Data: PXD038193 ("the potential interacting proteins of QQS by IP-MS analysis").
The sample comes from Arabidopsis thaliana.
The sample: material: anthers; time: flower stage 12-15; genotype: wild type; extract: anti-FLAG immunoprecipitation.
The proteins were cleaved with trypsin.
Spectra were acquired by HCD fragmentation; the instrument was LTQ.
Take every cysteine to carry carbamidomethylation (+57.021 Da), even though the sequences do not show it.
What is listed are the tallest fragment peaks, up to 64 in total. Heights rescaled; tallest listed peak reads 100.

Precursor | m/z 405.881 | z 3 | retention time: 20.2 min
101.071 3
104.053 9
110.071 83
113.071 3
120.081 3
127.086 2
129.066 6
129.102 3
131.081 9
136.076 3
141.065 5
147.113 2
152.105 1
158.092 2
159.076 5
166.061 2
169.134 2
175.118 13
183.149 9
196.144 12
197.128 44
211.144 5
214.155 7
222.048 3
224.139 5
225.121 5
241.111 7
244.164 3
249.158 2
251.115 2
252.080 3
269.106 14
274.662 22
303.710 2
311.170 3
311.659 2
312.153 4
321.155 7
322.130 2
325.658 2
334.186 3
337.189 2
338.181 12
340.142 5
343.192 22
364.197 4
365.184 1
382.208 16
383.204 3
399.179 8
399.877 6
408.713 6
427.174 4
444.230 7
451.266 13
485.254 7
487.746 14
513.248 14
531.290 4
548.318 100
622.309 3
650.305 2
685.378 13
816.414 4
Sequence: QLSAMHPIYR, confident, 99%
Formula: C54H86N16O14S | Intensity explained: 78% | Cleavages seen: 8 of 9
Matched peaks:
101.071	a1+
104.053	imm M
110.071	imm H
131.081	internal SA-CO
136.076	imm Y
141.065	internal SA-H2O
158.092	y1-NH3+
159.076	internal SA
175.118	y1+
183.149	internal PI-CO
211.144	internal PI
214.155	a2+
224.139	b2-H2O+
225.121	b2-NH3+
241.111	internal MH-CO
269.106	internal MH
274.662	y4++
311.170	b3-H2O+
312.153	b3-NH3+
321.155	y2-NH3+
325.658	b6-H2O++
338.181	y2+
340.142	internal AMH
343.192	y5++
382.208	b4-H2O+
399.877	prec-H2O+++
408.713	y6++
427.174	internal SAMH
444.230	y7++
451.266	y3+
487.746	y8++
513.248	b5-H2O+
531.290	y4-NH3+
548.318	y4+
650.305	b6-H2O+
685.378	y5+
816.414	y6+